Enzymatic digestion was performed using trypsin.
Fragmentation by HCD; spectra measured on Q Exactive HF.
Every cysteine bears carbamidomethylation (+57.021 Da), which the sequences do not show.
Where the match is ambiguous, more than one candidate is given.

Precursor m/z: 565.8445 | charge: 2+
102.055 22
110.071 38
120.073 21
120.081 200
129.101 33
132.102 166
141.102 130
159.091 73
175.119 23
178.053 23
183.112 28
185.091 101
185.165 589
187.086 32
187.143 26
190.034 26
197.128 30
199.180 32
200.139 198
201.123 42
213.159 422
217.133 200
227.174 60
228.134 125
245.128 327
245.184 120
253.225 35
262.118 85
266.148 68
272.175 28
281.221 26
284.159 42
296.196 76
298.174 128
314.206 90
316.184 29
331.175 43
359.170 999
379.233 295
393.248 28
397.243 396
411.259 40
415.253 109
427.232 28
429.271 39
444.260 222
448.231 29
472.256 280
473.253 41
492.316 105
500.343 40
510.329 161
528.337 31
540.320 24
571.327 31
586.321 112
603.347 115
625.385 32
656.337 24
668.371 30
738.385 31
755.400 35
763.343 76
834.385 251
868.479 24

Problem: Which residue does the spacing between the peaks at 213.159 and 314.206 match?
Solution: The separation is 101.047, consistent with threonine (T) at residue mass 101.048.

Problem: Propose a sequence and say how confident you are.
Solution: LVTTIPFNIL
Certainty: 99%

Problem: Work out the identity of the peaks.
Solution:
359.170	internal PFN
185.165	a(2)
213.159	b(2)
397.243	b(4)-H2O
472.256	internal IPFN
120.081	Imm-F
132.102	y(1)
510.329	b(5)-H2O
298.174	internal TTI-H2O
245.184	y(2)
603.347	y(5)
586.321	y(5)-NH3
415.253	b(4)
314.206	b(3)
296.196	b(3)-H2O
227.174	y(2)-H2O
500.343	a(5)
625.385	b(6)
528.337	b(5)
316.184	internal TTI

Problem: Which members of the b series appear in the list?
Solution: b2, b3, b4, b5 and b6.